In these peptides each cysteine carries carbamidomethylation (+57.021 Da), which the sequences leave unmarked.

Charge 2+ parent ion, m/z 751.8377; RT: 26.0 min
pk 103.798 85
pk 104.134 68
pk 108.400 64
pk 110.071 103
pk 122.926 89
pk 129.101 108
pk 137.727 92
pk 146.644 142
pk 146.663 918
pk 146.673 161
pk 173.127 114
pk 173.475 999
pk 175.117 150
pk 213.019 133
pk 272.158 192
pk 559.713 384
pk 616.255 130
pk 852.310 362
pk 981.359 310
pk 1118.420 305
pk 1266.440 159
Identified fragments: y1 +R 175.117 | y9 981.359 | y10 +H 1118.420 | y10 2+ 559.713 | y11 2+ +I 616.255 | b3 +SLA 272.158 | a2 173.127 | immonium H 110.071
Candidate: SLAIHESGCSDNGR - probable
Mass error: +1.9 ppm
Share of listed intensity explained: 33%
Cleavages seen: 4 of 13
Species: Labeo rohita
Measured neutral mass: 1501.661 Da
Stretches of unproven order: S1-A3, E6-G13

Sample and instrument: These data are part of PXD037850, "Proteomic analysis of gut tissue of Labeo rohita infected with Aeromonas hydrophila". The sample originates from Labeo rohita. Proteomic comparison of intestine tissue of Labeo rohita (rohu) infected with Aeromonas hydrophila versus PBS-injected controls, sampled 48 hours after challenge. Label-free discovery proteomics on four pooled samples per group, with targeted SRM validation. Sample details: material: intestine tissue; treatment: vehicle (PBS injection); time: 48 hours post infection. Proteins were proteolysed with trypsin. Fragment spectra were generated by HCD and measured on Orbitrap Fusion.